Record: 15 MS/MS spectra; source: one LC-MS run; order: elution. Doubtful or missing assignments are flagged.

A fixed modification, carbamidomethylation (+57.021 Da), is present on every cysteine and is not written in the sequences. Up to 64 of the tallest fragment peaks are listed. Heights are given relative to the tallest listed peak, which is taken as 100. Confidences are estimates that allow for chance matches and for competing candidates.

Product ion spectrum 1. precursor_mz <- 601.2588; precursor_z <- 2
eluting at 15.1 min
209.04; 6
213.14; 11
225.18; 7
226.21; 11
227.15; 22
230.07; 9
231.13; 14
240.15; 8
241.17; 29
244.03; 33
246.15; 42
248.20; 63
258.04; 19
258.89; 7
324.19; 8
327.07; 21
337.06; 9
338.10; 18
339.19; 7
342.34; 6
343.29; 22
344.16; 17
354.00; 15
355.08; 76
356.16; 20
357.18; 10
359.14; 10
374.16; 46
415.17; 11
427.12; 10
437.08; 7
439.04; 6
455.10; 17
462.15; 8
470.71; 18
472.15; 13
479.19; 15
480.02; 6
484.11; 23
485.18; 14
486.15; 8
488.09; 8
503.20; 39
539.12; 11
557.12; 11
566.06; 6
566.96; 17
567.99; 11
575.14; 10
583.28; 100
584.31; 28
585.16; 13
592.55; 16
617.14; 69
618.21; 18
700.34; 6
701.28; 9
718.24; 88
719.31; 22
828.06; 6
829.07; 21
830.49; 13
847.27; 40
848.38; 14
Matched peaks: 209.04 b2-H2O, 227.15 b2, 246.15 y2, 327.07 a3, 337.06 b3-H2O, 338.10 b3-NH3, 355.08 b3, 374.16 y3, 484.11 b4, 503.20 y4, 617.14 y5, 618.21 y5 iso1, 700.34 y6-H2O, 701.28 y6-NH3, 718.24 y6, 719.31 y6 iso1, 847.27 y7, 848.38 y7 iso1
Peptide call: [-17.0265]-QDQETNEQAR
Reliability: confident, 99%
Precursor mass error: +1.9 ppm
Cleavages seen: 7 of 9

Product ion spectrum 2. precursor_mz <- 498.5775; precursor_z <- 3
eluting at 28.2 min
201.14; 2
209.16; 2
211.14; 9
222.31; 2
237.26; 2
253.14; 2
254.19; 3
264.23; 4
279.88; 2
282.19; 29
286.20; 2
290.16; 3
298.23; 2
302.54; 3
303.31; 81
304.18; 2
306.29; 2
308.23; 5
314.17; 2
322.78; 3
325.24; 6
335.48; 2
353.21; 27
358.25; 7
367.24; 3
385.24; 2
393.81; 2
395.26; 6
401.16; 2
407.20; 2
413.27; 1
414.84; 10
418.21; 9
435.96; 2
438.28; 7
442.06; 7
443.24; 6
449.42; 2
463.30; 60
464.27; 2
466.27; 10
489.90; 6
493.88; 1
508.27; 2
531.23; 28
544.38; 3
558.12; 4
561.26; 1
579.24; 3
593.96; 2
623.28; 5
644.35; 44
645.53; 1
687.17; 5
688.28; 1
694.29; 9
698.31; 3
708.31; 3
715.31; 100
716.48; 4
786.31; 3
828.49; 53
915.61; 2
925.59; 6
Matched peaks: 306.29 y2, 308.23 b3, 544.38 y9++, 558.12 y4, 579.24 b6, 687.17 y5, 688.28 y5 iso1, 708.31 b7, 786.31 y6
Peptide call: GLHVTAEVEDHMR
Reliability: fairly confident, 90%
Precursor mass error: +0.9 ppm
Cleavages seen: 7 of 12

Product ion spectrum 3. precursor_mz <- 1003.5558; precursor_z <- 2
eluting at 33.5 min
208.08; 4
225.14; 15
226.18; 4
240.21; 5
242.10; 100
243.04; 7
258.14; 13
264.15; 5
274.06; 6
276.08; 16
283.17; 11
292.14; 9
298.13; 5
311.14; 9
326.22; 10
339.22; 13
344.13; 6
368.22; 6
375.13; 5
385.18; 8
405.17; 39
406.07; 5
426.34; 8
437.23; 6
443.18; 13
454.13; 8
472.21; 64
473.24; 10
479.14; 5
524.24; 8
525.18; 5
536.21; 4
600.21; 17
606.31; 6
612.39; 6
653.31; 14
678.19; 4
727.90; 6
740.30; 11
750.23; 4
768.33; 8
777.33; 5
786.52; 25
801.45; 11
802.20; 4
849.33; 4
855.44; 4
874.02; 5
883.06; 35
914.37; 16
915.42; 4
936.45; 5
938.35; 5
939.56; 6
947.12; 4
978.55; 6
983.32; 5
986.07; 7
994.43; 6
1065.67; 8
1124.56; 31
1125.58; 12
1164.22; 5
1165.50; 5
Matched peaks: 225.14 b2-NH3, 242.10 b2, 258.14 y2-H2O, 276.08 y2, 375.13 y3, 405.17 b3, 406.07 b3 iso1, 454.13 y4-H2O, 472.21 y4, 473.24 y4 iso1, 524.24 a4, 600.21 y5, 606.31 y11++, 678.19 b6-H2O, 727.90 y14++, 768.33 y7-H2O, 777.33 b7-H2O, 786.52 y7, 801.45 y15++, 883.06 y16++, 914.37 y8, 915.42 y8 iso1, 947.12 y17++, 1124.56 y10, 1125.58 y10 iso1
Peptide call: LQYFGSVSPIKGEKPVEK
Reliability: confident, 99%
Precursor mass error: +4.3 ppm
Cleavages seen: 12 of 17

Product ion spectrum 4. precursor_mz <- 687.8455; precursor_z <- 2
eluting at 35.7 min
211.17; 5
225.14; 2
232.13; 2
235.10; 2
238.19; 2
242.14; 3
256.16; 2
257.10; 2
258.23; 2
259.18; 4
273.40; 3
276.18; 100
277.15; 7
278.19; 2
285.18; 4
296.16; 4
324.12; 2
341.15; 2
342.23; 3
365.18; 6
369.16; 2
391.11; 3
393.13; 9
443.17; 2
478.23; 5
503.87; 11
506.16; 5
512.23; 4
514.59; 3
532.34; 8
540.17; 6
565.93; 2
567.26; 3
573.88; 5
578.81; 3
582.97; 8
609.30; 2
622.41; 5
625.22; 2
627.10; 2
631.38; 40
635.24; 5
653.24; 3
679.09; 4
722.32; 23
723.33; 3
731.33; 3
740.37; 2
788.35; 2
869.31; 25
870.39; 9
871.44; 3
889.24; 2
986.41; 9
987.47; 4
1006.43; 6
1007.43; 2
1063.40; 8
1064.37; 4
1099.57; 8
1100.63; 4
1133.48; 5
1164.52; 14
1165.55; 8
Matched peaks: 211.17 b2, 259.18 y2-NH3, 276.18 y2, 341.15 a4, 369.16 b4, 391.11 y3, 478.23 a5, 503.87 y8++, 506.16 b5, 532.34 y9++, 582.97 y10++, 631.38 y11++, 653.24 b6, 722.32 y6, 723.33 y6 iso1, 740.37 b7, 869.31 y7, 870.39 y7 iso1, 1006.43 y8, 1007.43 y8 iso1, 1063.40 y9, 1064.37 y9 iso1, 1099.57 b10, 1100.63 b10 iso1, 1164.52 y10, 1165.55 y10 iso1
Peptide call: IPTGHFSMLDTR
Reliability: confident, 99%
Precursor mass error: +0.2 ppm
Cleavages seen: 9 of 11

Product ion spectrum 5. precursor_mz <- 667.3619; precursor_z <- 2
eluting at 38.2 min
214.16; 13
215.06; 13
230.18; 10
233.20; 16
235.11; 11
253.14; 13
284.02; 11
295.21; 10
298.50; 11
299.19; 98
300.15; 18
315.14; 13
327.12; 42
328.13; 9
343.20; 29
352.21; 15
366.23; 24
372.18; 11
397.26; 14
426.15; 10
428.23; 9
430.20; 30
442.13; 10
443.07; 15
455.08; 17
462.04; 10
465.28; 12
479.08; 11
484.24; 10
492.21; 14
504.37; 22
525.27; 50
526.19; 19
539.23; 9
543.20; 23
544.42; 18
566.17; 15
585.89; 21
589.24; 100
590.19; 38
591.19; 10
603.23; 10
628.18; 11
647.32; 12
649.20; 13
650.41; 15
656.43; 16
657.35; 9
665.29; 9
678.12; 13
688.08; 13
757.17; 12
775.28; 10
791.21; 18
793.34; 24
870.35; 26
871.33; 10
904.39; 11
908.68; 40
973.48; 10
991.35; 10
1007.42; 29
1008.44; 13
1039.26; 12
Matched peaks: 299.19 a2, 327.12 b2, 343.20 y3, 397.26 y7++, 426.15 b3, 430.20 y4, 504.37 y9++, 543.20 y5, 585.89 y10++, 656.43 y6, 678.12 b5, 791.21 b6, 793.34 y7, 904.39 b7, 908.68 y8, 973.48 b8-H2O, 991.35 b8, 1007.42 y9, 1008.44 y9 iso1
Peptide call: YYVDHLLSPVK
Reliability: confident, 99%
Precursor mass error: +1.1 ppm
Cleavages seen: 8 of 10

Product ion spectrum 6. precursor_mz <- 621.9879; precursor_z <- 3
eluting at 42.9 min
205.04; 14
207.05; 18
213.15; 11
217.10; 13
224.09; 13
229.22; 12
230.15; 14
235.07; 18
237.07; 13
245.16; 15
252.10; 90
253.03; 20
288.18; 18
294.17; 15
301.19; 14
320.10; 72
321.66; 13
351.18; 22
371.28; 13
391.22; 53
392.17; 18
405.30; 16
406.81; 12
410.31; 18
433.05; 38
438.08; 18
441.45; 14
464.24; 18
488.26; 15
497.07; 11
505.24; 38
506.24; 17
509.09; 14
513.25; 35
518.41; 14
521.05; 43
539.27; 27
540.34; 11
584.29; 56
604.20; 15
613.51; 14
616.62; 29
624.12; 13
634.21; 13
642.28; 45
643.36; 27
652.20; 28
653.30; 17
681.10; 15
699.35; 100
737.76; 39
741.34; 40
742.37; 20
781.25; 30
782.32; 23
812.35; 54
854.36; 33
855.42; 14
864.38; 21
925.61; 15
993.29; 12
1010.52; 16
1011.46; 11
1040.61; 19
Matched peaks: 224.09 a2, 235.07 b2-NH3, 252.10 b2, 294.17 y2, 321.66 y5++, 371.28 y6++, 391.22 y3, 392.17 y3 iso1, 438.08 b3, 505.24 y4, 506.24 y4 iso1, 539.27 b4, 540.34 b4 iso1, 642.28 y5, 652.20 b5, 737.76 b12++, 741.34 y6, 742.37 y6 iso1, 781.25 b6, 854.36 y7, 855.42 y7 iso1, 864.38 b7-H2O or y14++, 1010.52 b8, 1011.46 b8 iso1
Peptide call: HNWTLETQLVHNPFK
Reliability: confident, 99%
Precursor mass error: -0.5 ppm
Cleavages seen: 11 of 14

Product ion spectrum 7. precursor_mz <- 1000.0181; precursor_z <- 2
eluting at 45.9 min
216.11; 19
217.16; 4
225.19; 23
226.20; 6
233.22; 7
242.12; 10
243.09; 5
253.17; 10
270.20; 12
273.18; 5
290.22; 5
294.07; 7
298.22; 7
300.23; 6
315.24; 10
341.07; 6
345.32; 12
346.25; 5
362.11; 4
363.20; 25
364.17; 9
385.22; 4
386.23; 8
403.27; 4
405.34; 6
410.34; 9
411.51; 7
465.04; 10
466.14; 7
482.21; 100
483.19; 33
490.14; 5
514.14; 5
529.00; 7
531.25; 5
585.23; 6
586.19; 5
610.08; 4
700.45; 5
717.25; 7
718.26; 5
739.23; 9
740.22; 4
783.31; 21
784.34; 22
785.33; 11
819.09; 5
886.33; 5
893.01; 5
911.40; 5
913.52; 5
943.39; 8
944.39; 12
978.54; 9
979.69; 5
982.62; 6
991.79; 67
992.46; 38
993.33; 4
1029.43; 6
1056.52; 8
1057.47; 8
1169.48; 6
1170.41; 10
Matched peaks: 242.12 a2, 253.17 b2-NH3, 270.20 b2, 273.18 y2-NH3, 290.22 y2, 385.22 y3-H2O, 386.23 y3-NH3, 403.27 y3, 465.04 b4-NH3, 482.21 b4, 483.19 b4 iso1, 514.14 y4-NH3, 531.25 y4, 717.25 y5, 739.23 b6, 740.22 b6 iso1, 943.39 y7, 991.79 precursor-NH3++, 1056.52 b9, 1169.48 b10
Peptide call: RLPDQESTELIWQIDR
Reliability: confident, 99%
Precursor mass error: +2.3 ppm
Cleavages seen: 9 of 15

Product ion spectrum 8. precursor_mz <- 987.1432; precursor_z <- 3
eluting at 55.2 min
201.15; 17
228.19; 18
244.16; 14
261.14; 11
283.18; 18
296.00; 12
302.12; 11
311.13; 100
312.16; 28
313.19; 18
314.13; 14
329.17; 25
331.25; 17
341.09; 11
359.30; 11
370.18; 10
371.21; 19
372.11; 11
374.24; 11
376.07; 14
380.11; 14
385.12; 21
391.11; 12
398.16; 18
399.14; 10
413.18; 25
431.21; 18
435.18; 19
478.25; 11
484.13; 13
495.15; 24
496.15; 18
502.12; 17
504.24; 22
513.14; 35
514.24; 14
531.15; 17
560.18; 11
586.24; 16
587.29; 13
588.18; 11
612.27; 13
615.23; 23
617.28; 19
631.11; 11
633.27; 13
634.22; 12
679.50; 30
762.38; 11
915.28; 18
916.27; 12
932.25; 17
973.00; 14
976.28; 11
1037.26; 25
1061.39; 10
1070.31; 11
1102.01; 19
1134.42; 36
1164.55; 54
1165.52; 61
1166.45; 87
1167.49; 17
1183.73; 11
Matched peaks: 201.15 b2, 311.13 b3-H2O, 329.17 b3, 398.16 b4-H2O, 435.18 y3, 513.14 b5-H2O, 514.24 b5-H2O iso1, 531.15 b5, 612.27 b6-H2O, 915.28 y15++ or b17++, 973.00 y16++, 1165.52 y20++
Peptide call: EAQSDVEEGADFLIVKPSLSYMDIM[+15.9949]R
Reliability: leaning, 65%
Other possibilities: EAQSDVEEGADFLIVKPSLSYM[+15.9949]DIMR - doubtful, 20%
Too few site-determining ions to place the modification firmly.

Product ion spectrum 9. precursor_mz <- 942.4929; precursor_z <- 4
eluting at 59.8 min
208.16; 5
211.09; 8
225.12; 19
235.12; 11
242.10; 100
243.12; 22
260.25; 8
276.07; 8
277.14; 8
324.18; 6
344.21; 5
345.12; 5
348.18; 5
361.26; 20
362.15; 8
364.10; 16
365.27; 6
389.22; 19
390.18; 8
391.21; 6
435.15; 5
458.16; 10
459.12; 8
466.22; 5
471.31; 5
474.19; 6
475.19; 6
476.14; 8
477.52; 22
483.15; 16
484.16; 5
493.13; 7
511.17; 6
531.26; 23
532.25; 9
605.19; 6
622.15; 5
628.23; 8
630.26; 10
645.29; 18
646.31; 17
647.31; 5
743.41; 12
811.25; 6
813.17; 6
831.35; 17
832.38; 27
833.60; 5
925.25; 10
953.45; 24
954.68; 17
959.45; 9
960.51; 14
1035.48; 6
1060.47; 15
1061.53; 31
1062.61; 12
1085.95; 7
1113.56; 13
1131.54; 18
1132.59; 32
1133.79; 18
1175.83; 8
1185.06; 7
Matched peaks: 242.10 y4++, 466.22 y4-NH3, 477.52 y8++, 483.15 y4, 484.16 y4 iso1, 630.26 y5, 743.41 y6, 953.45 y8
Peptide call: TTNVQLLREPETAESFHDTPTLYGIPILFPPNR
Reliability: fairly confident, 90%
Precursor mass error: +1.6 ppm
Cleavages seen: 4 of 32

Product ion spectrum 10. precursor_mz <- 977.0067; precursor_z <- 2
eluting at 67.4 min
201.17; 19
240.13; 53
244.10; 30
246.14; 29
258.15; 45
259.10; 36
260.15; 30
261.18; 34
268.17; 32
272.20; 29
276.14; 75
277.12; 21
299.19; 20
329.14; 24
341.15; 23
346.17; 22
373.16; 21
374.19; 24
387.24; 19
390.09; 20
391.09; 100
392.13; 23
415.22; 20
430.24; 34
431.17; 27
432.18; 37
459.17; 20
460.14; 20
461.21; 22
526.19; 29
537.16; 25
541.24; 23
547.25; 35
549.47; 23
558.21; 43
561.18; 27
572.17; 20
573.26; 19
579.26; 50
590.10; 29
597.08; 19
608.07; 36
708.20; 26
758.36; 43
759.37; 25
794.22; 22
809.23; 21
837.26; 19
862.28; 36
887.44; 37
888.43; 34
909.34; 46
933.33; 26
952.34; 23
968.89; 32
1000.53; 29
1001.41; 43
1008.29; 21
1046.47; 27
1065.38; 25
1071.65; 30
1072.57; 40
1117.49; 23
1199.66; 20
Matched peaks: 258.15 b2-H2O, 260.15 y2, 276.14 b2, 373.16 y3 or b3-H2O, 391.09 b3, 392.13 b3 iso1, 430.24 y4, 526.19 a4, 537.16 b4-NH3, 541.24 y5-NH3, 558.21 y5, 608.07 b5-NH3, 758.36 y7, 759.37 y7 iso1, 887.44 y8, 968.89 precursor-NH3++, 1000.53 y9, 1071.65 y10, 1199.66 y11
Peptide call: FQDYAEQALETVQGLLK
Reliability: confident, 99%
Precursor mass error: +5.0 ppm
Cleavages seen: 10 of 16

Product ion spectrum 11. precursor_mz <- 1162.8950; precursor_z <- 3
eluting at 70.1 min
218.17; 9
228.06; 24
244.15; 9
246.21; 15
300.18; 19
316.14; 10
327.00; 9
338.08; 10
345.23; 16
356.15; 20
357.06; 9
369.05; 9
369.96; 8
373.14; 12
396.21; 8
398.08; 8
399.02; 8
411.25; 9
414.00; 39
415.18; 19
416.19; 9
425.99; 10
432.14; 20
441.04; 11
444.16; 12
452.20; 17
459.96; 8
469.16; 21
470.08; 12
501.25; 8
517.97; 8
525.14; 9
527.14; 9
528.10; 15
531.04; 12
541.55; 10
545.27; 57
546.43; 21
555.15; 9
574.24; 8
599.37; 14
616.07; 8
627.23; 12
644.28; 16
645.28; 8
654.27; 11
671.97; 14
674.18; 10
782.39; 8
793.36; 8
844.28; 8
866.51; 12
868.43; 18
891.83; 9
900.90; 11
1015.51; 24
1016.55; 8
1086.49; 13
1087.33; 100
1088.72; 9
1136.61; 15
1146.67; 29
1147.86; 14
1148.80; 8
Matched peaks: 300.18 b3, 396.21 b4-H2O, 414.00 b4, 545.27 y4, 546.43 y4 iso1, 574.24 y9++, 627.23 b6-NH3, 644.28 b6, 645.28 b6 iso1, 793.36 y6-H2O, 844.28 b8, 868.43 y7, 1015.51 y8, 1016.55 y8 iso1, 1086.49 y18++, 1087.33 b11, 1146.67 y9, 1147.86 y9 iso1
Peptide call: DAINMVEAGADEVPEEIMLEAIMFGHEEIKR
Reliability: fairly confident, 90%
Precursor mass error: +3.3 ppm
Cleavages seen: 10 of 30

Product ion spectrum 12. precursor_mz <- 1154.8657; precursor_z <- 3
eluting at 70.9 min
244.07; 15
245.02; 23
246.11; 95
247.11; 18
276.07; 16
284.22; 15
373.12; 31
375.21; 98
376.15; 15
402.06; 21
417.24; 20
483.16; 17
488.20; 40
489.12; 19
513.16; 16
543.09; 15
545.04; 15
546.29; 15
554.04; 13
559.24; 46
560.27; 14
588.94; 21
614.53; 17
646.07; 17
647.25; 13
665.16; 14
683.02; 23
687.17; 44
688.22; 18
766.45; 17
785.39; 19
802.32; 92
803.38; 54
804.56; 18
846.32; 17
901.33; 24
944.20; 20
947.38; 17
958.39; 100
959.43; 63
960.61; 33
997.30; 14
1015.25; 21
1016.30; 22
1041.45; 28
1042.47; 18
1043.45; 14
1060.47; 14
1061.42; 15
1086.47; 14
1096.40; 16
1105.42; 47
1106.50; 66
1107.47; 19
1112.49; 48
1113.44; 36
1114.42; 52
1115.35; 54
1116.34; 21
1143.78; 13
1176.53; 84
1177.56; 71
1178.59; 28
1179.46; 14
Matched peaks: 246.11 y2, 375.21 y3, 376.15 y3 iso1, 483.16 b4, 488.20 y4, 554.04 b5, 559.24 y5, 560.27 y5 iso1, 588.94 y11++, 665.16 b6-H2O, 687.17 y6, 688.22 y6 iso1, 802.32 y7, 803.38 y7 iso1, 846.32 y16++, 901.33 y8, 944.20 b8, 958.39 y9, 959.43 y9 iso1, 997.30 b9-H2O, 1015.25 b9, 1096.40 b10-H2O, 1105.42 y10, 1114.42 b10, 1176.53 y11, 1177.56 y11 iso1
Peptide call: YGFDAETCAVLTSIDEQSADIAM[+15.9949]GVDQALEAR
Reliability: confident, 99%
Precursor mass error: +4.3 ppm
Cleavages seen: 16 of 31

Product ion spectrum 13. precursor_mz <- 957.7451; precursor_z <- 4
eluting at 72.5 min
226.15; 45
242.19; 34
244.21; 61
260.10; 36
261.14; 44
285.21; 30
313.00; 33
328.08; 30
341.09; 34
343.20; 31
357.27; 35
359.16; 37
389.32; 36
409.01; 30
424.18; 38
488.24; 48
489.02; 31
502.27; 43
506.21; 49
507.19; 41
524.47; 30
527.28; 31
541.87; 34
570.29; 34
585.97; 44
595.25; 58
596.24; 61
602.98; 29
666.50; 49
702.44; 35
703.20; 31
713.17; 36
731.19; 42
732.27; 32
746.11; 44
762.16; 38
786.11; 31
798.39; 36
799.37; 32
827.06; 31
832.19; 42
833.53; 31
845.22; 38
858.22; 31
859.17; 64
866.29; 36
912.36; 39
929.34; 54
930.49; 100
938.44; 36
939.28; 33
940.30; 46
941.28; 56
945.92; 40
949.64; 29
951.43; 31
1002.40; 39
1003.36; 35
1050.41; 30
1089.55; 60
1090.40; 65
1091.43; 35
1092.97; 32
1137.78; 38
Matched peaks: 260.10 y2, 343.20 a3, 359.16 y3, 488.24 y4, 502.27 b4, 858.22 b7, 929.34 b8, 1002.40 y9, 1089.55 y10
Peptide call: QEIMEQVAPLGPAYQAGTMAGNPASILSGIACLEVLK
Reliability: fairly confident, 90%
Precursor mass error: +5.4 ppm
Cleavages seen: 8 of 36

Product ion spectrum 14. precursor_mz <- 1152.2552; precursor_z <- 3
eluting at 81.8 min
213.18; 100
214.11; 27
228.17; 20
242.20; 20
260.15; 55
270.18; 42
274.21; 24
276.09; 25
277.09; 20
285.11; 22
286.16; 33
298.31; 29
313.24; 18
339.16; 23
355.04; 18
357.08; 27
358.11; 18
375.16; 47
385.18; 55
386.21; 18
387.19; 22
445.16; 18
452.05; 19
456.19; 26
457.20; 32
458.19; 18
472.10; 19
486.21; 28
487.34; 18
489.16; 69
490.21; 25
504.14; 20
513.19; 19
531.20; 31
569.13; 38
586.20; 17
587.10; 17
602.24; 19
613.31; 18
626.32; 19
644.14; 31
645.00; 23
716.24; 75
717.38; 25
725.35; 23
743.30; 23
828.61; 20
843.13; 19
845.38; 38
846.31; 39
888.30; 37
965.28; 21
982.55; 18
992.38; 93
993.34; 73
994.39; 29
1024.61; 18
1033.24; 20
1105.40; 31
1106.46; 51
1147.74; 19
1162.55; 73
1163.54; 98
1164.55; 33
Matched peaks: 213.18 b2, 242.20 a3 or y2-H2O, 260.15 y2, 270.18 b3, 357.08 y3-H2O or a4, 375.16 y3, 385.18 b4, 386.21 b4 iso1, 486.21 b5, 489.16 y4, 490.21 y4 iso1, 602.24 y5, 626.32 b7-H2O, 644.14 b7, 716.24 y6, 717.38 y6 iso1, 725.35 b8-H2O, 743.30 b8, 845.38 y7, 992.38 y8, 993.34 y8 iso1, 1105.40 y19++ or y9, 1162.55 y10
Peptide call: VIGDTTGVFQNIFHTPAEFFAGIFENINDLK
Reliability: confident, 99%
Precursor mass error: +5.6 ppm
Cleavages seen: 14 of 30

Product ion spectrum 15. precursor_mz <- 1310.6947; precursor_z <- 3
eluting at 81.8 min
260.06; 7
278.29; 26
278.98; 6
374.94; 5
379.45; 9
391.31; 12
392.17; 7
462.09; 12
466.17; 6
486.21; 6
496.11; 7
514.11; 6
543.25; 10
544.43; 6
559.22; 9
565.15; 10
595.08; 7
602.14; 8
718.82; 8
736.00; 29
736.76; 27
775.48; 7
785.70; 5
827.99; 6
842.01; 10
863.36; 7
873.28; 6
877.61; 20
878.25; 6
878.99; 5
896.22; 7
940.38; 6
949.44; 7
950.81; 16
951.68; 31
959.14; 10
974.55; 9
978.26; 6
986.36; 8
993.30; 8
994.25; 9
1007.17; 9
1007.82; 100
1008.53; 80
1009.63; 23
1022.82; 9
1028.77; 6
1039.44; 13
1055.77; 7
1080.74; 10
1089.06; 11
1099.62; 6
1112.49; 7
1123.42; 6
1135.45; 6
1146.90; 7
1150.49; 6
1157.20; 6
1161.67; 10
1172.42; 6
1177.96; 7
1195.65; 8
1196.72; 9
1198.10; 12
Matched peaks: 278.29 y2, 391.31 y3, 736.00 b13++, 785.70 b14++, 842.01 b15++, 877.61 b16++, 959.14 y18++, 1007.82 b18++, 1008.53 b28+++, 1089.06 y20++, 1196.72 b22++
Peptide call: MRELGMLTRPLGDVIAFLPPLASTAEELSEMVAIMK
Reliability: fairly confident, 90%
Precursor mass error: +2.1 ppm
Cleavages seen: 9 of 35

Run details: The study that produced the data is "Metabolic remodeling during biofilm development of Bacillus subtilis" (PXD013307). The sample was prepared from Bacillus subtilis subsp. subtilis NCIB 3610 = ATCC 6051 = DSM 10. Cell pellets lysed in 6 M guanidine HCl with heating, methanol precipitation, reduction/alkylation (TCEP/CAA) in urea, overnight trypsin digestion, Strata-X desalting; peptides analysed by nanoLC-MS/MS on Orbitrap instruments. Conditions of this sample: strain: NCIB 3610; material: pellicle biofilm cells; time: 32 h. Proteolysis was carried out with trypsin. The method of fragmentation was HCD. Fragment tolerance: 0.5 m/z.